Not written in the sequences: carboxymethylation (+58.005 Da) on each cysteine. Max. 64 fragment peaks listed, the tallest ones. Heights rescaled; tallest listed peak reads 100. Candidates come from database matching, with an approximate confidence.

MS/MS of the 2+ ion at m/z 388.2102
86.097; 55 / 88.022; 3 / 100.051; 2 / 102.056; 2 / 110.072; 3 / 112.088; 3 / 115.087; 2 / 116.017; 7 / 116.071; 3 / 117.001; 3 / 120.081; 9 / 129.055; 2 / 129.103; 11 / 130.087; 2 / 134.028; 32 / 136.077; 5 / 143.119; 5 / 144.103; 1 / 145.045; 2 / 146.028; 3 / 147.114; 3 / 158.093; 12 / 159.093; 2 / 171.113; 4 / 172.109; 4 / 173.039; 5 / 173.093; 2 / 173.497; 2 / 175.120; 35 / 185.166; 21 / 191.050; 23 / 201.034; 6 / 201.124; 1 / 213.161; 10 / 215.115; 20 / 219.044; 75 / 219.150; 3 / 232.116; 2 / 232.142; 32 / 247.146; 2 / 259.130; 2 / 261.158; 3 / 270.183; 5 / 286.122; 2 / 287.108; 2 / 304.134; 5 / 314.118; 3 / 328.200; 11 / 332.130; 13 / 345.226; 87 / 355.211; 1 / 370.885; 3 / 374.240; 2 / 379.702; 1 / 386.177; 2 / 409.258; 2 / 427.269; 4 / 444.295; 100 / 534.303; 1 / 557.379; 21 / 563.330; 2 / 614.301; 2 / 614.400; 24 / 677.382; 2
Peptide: CGLVIGR (confidence 99%)
Chemical formula: C32H58N10O10S
Explained intensity: 85%
Bond coverage: 6 of 6
Protein's organism: Mus musculus
Observed mass: 774.406 Da
Explained peaks: 86.10 = imm. L/I; 112.09 = imm. R-NH3; 134.03 = a(1)+; 143.12 = int. GL-CO; 158.09 = y(1)-NH3+; 171.11 = int. GL; 175.12 = y(1)+; 185.17 = int. LV-CO; 191.05 = a(2)+; 201.03 = b(2)-H2O+; 213.16 = int. LV; 215.12 = y(2)-NH3+; 219.04 = b(2)+; 232.14 = y(2)+; 270.18 = int. GLV; 304.13 = a(3)+; 314.12 = b(3)-H2O+; 328.20 = y(3)-NH3+; 332.13 = b(3)+; 345.23 = y(3)+; 379.70 = prec-NH3++; 427.27 = y(4)-NH3+; 444.30 = y(4)+; 557.38 = y(5)+; 614.40 = y(6)+

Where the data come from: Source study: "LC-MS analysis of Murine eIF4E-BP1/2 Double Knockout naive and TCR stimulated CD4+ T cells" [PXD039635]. organism=Mus musculus. Proteomes of naive CD4+ T cells from eIF4E-BP1/2 double knockout and wild type mice are compared before and after 48 h TCR stimulation. The design tests the effect of loss of the eIF4E-binding proteins and of T cell stimulation. Recorded for this sample: material: CD4+ T cells. The digesting enzyme was trypsin. Which instrument? Orbitrap Fusion.